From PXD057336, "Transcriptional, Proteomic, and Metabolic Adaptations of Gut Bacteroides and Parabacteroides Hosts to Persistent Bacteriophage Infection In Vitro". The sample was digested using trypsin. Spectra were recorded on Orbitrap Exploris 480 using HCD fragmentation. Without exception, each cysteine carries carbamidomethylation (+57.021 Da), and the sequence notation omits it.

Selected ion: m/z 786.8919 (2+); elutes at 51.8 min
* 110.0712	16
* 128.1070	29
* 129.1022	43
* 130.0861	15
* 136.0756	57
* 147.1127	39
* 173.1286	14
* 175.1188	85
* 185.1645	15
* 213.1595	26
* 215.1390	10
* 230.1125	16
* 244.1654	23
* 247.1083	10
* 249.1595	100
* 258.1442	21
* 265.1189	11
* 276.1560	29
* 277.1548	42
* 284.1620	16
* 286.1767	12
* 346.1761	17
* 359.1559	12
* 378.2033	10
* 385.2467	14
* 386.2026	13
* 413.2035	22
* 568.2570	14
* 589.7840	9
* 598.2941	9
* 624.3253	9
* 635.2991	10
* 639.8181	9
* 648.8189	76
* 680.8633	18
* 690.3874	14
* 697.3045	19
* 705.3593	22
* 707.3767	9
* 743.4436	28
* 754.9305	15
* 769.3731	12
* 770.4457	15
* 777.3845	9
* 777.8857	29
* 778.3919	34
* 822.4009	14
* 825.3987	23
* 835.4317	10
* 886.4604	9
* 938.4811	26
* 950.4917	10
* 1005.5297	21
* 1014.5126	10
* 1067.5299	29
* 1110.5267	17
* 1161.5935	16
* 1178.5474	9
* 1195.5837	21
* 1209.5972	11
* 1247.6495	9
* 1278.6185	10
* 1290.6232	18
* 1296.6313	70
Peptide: YITQELKEYEEK
Conf.: secure, 99%
Close rivals: none in contention
Calculated mass: 1571.7719 Da
Precursor mass error: -1.7 ppm
Explained intensity: 61%
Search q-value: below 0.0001
Stretches of unproven order: Y9-E10
Fragment annotation: y1-H2O 129.1022 | y1-NH3 130.0861 | Imm-Y 136.0756 | y1 147.1127 | internal IT 215.1390 | internal TQ 230.1125 | a2 249.1595 | y2-H2O 258.1442 | y2 276.1560 | b2 277.1548 | internal TQE 359.1559 | b3 378.2033 | y6++ 413.2035 | y4 568.2570 | y9-NH3++ 589.7840 | y9++ 598.2941 | b5 635.2991 | y10-H2O++ 639.8181 | y10++ 648.8189 | y5 697.3045 | y11++ 705.3593 | p-H2O++ 777.8857 | p-H2O++ isotope 778.3919 | y6 825.3987 | y7 938.4811 | b8 1005.5297 | y8 1067.5299 | y9-NH3 1178.5474 | y9 1195.5837 | y10-H2O 1278.6185 | y10 1296.6313